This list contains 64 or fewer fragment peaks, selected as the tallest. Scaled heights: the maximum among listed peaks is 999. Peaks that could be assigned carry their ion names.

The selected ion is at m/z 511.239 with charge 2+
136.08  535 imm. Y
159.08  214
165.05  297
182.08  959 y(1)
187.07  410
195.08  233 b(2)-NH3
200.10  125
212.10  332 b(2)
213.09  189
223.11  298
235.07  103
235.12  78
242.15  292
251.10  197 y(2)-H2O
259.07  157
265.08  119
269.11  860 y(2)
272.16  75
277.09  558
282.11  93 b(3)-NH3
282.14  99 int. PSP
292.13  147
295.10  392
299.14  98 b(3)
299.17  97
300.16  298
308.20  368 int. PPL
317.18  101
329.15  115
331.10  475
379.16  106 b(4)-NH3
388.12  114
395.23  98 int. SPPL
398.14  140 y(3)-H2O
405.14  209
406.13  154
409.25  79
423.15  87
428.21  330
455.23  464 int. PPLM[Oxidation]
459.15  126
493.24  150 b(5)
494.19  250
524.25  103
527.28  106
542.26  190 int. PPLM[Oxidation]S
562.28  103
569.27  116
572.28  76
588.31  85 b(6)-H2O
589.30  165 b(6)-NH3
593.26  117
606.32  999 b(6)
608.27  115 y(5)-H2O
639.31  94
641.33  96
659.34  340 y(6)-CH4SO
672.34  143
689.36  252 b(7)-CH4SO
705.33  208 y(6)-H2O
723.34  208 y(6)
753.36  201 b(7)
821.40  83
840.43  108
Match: NPSPPLM[Oxidation]SY
Chance of being right: 0.99
Elemental formula: C45H68N10O15S
Theoretical neutral mass: 1020.4586 Da
Cleavages seen: 6 of 8
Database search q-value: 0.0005
Protein match: Uncharacterized protein C14orf119 (C14orf119, Q9NWQ9)
Location: 25-33
Residues whose order the peaks leave open: N1-P2

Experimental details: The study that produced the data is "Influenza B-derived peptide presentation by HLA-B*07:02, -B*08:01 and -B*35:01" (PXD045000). Biological source: Homo sapiens. Experimental condition: strain: C1R.B*35:01; material: B-lymphoblastoid cells; genotype: transfected with HLA-B*35:01; treatment: uninfected; extract: HLA class I peptides immunopurified with W6/32 antibody; fraction: pool 7. The analysis was done without digesting the sample with a protease. MS/MS acquired on Q Exactive.